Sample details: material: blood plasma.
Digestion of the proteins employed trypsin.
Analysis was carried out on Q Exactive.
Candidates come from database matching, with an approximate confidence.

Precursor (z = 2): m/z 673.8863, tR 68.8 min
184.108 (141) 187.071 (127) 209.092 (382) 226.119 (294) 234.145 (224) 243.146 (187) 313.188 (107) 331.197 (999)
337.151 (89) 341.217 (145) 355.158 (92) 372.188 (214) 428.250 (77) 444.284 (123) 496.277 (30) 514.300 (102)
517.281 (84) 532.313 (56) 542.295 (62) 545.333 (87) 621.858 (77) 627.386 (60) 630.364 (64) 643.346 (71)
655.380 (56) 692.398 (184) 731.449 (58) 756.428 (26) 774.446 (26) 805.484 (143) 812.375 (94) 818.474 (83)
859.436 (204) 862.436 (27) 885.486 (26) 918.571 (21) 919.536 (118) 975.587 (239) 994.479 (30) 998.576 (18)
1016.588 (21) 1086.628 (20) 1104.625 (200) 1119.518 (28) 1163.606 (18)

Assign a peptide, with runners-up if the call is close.
  NKEGLIFTLPSK: 99%

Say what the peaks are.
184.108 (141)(?) 187.071 (127)(internal EG) 209.092 (382)(?) 226.119 (294)(b2-NH3+) 234.145 (224)(y2+) 243.146 (187)(b2+) 313.188 (107)(y3-H2O+) 331.197 (999)(y3+)
337.151 (89)(?) 341.217 (145)(?) 355.158 (92)(b3-NH3+) 372.188 (214)(b3+) 428.250 (77)(internal KEGL) 444.284 (123)(y4+) 496.277 (30)(?) 514.300 (102)(a5+)
517.281 (84)(?) 532.313 (56)(?) 542.295 (62)(b5+) 545.333 (87)(y5+) 621.858 (77)(?) 627.386 (60)(a6+) 630.364 (64)(?) 643.346 (71)(?)
655.380 (56)(b6+) 692.398 (184)(y6+) 731.449 (58)(?) 756.428 (26)(?) 774.446 (26)(?) 805.484 (143)(y7+) 812.375 (94)(?) 818.474 (83)(?)
859.436 (204)(?) 862.436 (27)(?) 885.486 (26)(b8-H2O+) 918.571 (21)(y8+) 919.536 (118)(?) 975.587 (239)(y9+) 994.479 (30)(?) 998.576 (18)(b9-H2O+)
1016.588 (21)(b9+) 1086.628 (20)(y10-H2O+) 1104.625 (200)(y10+) 1119.518 (28)(?) 1163.606 (18)(?)